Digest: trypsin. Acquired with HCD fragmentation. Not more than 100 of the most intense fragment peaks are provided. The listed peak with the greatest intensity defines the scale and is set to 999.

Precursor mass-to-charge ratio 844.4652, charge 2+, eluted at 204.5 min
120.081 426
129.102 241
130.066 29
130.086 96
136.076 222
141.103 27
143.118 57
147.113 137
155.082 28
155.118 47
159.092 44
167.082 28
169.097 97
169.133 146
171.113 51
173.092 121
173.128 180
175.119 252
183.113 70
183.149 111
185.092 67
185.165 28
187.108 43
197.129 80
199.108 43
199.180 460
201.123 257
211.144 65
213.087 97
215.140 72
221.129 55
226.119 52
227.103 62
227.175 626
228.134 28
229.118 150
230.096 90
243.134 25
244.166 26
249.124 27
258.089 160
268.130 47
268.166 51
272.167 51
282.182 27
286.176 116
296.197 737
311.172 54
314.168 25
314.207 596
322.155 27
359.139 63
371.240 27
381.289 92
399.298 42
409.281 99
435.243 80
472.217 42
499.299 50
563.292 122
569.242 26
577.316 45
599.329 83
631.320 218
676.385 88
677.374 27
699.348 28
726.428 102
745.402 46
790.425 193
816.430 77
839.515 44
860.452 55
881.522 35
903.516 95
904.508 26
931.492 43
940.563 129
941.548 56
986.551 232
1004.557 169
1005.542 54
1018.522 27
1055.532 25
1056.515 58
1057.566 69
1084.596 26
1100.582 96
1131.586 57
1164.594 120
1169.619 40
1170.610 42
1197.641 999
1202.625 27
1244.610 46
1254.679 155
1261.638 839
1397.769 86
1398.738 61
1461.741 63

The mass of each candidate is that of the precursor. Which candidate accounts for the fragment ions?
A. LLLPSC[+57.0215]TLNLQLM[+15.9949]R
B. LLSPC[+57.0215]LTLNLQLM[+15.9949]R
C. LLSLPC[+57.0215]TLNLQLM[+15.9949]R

C, that is, LLSLPC[+57.0215]TLNLQLM[+15.9949]R. Matches among the b and y ions: 11 for A, 11 for B and 14 for C.

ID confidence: 0.99
Fragment ions:
1197.641,y10-CH4SO
1261.638,y10
296.197,b3-H2O
227.175,b2
314.207,b3
199.180,a2
201.123,internal LS
175.119,y1
986.551,y8-H2O
631.320,y10^2+
790.425,y6
173.128,internal LS-CO
1004.557,y8
258.089,internal PC[+57.0215]
940.563,y8-CH4SO
563.292,y4
1164.594,y9
183.149,internal LP-CO
726.428,y6-CH4SO
409.281,b4-H2O
1100.582,y9-CH4SO
903.516,y7
230.096,internal PC[+57.0215]-CO
676.385,y5
435.243,y3
197.129,internal TL-H2O
215.140,internal TL
183.113,internal LS-H2O
211.144,internal LP
1461.741,y12
359.139,internal PC[+57.0215]T
499.299,y4-CH4SO
1244.610,y10-NH3
839.515,y7-CH4SO
228.134,internal LN
699.348,internal PC[+57.0215]TLNL
371.240,y3-CH4SO
322.155,y2